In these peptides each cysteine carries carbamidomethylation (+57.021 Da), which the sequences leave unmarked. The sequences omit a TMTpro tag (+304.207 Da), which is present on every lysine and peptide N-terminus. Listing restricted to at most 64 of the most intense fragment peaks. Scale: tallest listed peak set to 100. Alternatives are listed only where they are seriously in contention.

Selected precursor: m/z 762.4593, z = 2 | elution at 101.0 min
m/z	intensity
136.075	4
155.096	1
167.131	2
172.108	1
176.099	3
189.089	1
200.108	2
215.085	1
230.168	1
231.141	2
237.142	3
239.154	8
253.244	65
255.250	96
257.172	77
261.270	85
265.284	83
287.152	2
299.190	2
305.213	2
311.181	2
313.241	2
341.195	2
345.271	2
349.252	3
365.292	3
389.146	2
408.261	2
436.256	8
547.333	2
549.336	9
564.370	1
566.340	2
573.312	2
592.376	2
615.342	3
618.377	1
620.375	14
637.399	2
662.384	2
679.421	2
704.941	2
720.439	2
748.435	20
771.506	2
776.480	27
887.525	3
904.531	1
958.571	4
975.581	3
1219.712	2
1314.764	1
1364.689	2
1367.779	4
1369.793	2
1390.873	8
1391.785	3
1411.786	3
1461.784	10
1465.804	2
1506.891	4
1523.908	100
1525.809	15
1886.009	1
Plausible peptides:
1) MLAQPLKD, good
Molecular formula: C56[13C]14H120N12[15N]4O18S
Bonds covered: 7 of 7
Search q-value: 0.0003
Specificity: one end was not made by the enzyme
Peak labels: 305.213 = whole tag | 408.261 = a1 | 436.256 = b1 | 549.336 = b2 | 566.340 = y2 | 592.376 = a3 | 620.375 = b3 | 679.421 = y3 | 720.439 = a4 | 748.435 = b4 | 776.480 = y4 | 887.525 = y5-NH3 | 904.531 = y5 | 958.571 = b6 | 975.581 = y6 | 1390.873 = b7 | 1523.908 = precursor

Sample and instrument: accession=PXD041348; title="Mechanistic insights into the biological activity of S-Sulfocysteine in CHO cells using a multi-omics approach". The sample was prepared from Cricetulus griseus. Experimental condition: run type: fraction series; strain: CHO-K1 GS; material: cells; extract: tryptic peptides, high pH reversed-phase fraction; fraction: fraction 3. Proteolytic enzyme: trypsin. The instrument used was timsTOF Pro.